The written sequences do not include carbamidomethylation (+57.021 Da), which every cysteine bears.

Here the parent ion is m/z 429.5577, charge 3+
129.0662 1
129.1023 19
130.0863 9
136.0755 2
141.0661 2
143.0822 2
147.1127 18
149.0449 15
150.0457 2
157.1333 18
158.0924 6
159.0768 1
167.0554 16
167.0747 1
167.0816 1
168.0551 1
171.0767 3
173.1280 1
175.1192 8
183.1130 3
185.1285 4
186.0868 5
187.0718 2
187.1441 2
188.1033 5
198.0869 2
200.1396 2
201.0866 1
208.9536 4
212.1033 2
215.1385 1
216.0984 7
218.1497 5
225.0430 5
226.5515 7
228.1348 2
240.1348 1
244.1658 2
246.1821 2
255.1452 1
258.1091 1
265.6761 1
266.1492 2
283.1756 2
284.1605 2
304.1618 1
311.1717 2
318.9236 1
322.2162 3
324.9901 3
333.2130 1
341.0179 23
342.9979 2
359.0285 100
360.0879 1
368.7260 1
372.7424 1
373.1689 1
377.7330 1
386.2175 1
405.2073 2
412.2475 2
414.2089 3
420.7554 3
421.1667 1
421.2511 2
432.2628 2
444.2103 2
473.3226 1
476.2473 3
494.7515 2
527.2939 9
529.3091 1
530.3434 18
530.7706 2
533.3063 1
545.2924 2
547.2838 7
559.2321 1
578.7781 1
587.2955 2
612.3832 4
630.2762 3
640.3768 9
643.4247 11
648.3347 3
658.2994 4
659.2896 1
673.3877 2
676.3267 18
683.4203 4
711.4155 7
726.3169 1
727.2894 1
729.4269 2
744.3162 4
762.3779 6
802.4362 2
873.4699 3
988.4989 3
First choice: INADAEKDPSVK (prob. 90%)
Monoisotopic mass: 1285.6514 Da; Intensity explained: 14%; Backbone bonds with an ion: 10 of 11; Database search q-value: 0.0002; Observed mass: 1285.651 Da
Peak identities:
m/z 129.1023: y1-18
m/z 130.0863: y1-17
m/z 147.1127: y1
m/z 200.1396: a2
m/z 228.1348: b2
m/z 246.1821: y2
m/z 333.2130: y3
m/z 494.7515: y9^2
m/z 545.2924: y5
m/z 578.7781: y11-17^2
m/z 587.2955: y11^2
m/z 673.3877: y6
m/z 802.4362: y7
m/z 873.4699: y8
m/z 988.4989: y9

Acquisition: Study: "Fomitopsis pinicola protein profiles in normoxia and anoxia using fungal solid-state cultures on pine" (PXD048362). Organism(s): Fomitopsis pinicola. enzyme=trypsin. Tandem mass spectra were obtained on Orbitrap Exploris 480.